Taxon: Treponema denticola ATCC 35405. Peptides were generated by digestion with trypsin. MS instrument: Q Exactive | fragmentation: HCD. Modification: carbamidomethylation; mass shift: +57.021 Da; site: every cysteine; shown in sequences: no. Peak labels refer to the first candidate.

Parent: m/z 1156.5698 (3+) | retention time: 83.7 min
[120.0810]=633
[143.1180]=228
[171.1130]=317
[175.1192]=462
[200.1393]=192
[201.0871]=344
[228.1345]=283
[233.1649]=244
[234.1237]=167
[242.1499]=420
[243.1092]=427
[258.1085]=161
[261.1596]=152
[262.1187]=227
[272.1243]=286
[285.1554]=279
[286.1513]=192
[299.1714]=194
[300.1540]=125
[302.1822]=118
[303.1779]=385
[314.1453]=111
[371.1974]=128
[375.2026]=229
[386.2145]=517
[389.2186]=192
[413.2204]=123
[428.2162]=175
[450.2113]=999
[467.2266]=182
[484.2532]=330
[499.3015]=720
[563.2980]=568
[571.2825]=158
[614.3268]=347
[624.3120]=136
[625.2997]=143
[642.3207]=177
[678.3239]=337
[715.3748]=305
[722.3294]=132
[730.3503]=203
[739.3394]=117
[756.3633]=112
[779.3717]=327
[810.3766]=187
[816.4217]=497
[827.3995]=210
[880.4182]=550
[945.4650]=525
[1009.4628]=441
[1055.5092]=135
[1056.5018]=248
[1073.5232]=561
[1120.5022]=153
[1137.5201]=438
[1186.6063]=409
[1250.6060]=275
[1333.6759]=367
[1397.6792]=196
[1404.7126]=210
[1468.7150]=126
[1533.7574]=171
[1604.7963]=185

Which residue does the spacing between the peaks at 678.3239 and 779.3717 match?
The two peaks differ by 101.0478; this matches threonine (T), residue mass 101.0477.

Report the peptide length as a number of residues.
32 residues.

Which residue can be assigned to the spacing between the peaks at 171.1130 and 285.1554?
That is a gap of 114.0424, so it matches asparagine (N) (residue mass 114.0429).

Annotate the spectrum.
  120.08 Imm-F
  143.12 a2
  171.11 b2
  175.12 y1
  200.14 int LN-28
  201.09 int AE
  228.13 int LN
  233.16 int FI-28
  234.12 int NF-28
  242.15 int IQ
  243.11 int NQ
  258.11 int QE
  261.16 int FI
  262.12 int NF
  272.12 int AEA
  285.16 b3
  286.15 y2-17
  299.17 int QVA
  300.15 int VAE
  303.18 y2
  314.15 int NQA
  375.20 int INF
  386.21 y3-64
  389.22 int FIQ
  428.22 int QVAE
  450.21 y3
  467.23 b5-17
  484.25 b5
  499.30 y4-64
  563.30 y4
  571.28 b6
  614.33 a7
  624.31 b7-18
  625.30 b7-17
  642.32 b7
  678.32 y5
  715.37 y6-64
  739.34 b8-17
  756.36 b8
  779.37 y6
  810.38 b9-17
  816.42 y7-64
  827.40 b9
  880.42 y7
  945.47 y8-64
  1009.46 y8
  1073.52 y9-64
  1120.50 y9-17
  1137.52 y9
  1186.61 y10-64
  1250.61 y10
  1333.68 y11-64
  1397.68 y11
  1404.71 y12-64
  1468.72 y12
  1533.76 y13-64
  1604.80 y14-64

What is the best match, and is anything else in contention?
1. GLNQASANASNGINFIQVAEAFLQETTDIM[+15.9949]QR	99%

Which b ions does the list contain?
b2, b3, b5, b6, b7, b8 and b9.

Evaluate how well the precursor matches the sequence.
We calculate m/z 1156.5668, so the error is +2.6 ppm.

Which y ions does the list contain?
y1, y2, y3, y4, y5, y6, y7, y8, y9, y10, y11 and y12.

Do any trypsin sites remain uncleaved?
Count: 0.